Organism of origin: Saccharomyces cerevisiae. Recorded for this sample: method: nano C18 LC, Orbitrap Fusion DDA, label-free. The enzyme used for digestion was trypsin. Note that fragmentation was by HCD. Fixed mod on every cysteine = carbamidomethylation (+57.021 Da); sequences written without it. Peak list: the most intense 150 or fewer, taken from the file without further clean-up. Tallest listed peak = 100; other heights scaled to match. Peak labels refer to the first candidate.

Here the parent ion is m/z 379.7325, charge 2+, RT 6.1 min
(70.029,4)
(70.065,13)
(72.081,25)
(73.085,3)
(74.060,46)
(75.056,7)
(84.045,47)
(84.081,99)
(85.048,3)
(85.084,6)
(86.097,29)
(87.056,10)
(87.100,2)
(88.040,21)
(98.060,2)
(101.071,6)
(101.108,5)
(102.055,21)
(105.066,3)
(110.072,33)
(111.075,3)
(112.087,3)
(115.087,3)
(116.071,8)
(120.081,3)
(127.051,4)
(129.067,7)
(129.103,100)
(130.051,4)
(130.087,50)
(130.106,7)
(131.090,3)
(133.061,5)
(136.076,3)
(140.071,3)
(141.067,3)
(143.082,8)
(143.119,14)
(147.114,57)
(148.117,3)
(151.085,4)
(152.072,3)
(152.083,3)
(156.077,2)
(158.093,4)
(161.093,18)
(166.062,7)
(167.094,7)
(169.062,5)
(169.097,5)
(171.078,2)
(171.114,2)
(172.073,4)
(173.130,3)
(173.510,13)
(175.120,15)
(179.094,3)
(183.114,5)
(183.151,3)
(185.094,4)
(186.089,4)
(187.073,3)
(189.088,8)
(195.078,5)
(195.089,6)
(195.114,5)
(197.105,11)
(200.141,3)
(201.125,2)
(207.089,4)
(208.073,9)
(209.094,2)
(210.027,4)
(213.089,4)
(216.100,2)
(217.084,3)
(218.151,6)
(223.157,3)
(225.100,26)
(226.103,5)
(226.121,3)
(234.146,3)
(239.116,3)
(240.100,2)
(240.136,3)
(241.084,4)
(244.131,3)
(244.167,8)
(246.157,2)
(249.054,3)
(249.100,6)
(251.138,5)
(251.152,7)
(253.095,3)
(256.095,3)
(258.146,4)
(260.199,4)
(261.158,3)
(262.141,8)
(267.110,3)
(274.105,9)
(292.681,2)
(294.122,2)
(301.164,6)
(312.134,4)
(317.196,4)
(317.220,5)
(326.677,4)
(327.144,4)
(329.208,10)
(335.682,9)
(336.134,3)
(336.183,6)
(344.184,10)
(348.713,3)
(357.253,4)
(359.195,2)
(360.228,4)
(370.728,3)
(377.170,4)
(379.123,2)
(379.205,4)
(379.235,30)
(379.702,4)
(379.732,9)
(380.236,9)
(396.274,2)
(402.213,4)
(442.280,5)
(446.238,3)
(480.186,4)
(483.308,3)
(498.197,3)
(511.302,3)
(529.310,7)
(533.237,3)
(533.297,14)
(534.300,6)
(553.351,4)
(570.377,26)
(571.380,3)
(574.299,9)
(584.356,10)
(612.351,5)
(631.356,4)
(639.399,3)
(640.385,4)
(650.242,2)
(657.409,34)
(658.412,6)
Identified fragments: 147.114: y1 | 260.199: y2 | 357.253: y3 | 570.377: y5 | 657.409: y6 | 329.208: y6^2+ | 189.088: b2 | 402.213: b4 | 612.351: b6 | 129.103: y1-18 | 130.087: y1-17 | 553.351: y5-17 | 639.399: y6-18 | 640.385: y6-17 | 171.078: b2-18 | 74.060: a1 | 161.093: a2 | 584.356: a6 | 370.728: precursor-18^2+ | 379.732: precursor^2+ | 301.164: int. SGR | 70.065: P immonium | 84.081: K-17 immonium | 86.097: L/I immonium | 101.108: K immonium | 112.087: R-17 immonium | 85.084: K-17 immonium 13C | 87.100: L/I immonium 13C | 130.106: y1-18 13C | 131.090: y1-17 13C | 148.117: y1 13C | 571.380: y5 13C | 658.412: y6 13C
Suggested sequence: TSGRPIK [0.99]
PTMs: none
Elemental formula: C32H59N11O10
Theoretical neutral mass: 757.4446 Da
Precursor mass error: +7.7 ppm
Intensity explained: 45%
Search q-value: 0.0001
Source protein: Vacuolar transporter chaperone complex subunit 4 (VTC4, P47075)
Residues: 176-182
Neutral mass: 757.450 Da